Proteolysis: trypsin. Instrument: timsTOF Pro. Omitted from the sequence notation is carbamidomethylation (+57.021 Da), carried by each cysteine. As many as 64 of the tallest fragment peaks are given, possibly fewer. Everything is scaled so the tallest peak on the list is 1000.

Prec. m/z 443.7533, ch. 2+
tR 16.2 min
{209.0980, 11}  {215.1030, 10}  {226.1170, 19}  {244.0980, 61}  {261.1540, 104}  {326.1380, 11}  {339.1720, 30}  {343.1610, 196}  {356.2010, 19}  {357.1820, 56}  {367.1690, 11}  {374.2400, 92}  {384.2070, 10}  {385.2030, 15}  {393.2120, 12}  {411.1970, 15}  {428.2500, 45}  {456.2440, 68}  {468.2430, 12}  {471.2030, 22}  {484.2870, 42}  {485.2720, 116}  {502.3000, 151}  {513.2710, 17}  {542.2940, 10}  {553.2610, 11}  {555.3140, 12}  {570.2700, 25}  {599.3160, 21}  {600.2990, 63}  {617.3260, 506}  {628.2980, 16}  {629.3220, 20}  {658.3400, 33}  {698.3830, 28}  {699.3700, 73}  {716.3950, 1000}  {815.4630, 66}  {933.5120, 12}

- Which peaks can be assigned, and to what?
  * 261.1540 = y2 +NK
* 374.2400 = y3 +I
* 502.3000 = y4 +Q
* 617.3260 = y5 +D
* 716.3950 = y6 +V
* 815.4630 = y7 +V
* 513.2710 = b5
* 484.2870 = y4-H2O
* 485.2720 = y4-NH3
* 599.3160 = y5-H2O
* 600.2990 = y5-NH3
* 698.3830 = y6-H2O
* 699.3700 = y6-NH3
* 215.1030 = int. VD
* 343.1610 = int. VDQ
* 456.2440 = int. VDQI

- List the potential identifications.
  1) AVVDQINK | confident, 99%

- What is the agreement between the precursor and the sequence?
  Using the theoretical m/z of 443.7533, one obtains an error of +0.1 ppm.

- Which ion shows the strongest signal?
  That peak, m/z 716.3950, is y6: the last 6 residues (VDQINK), charge 1+.

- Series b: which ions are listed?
  b5.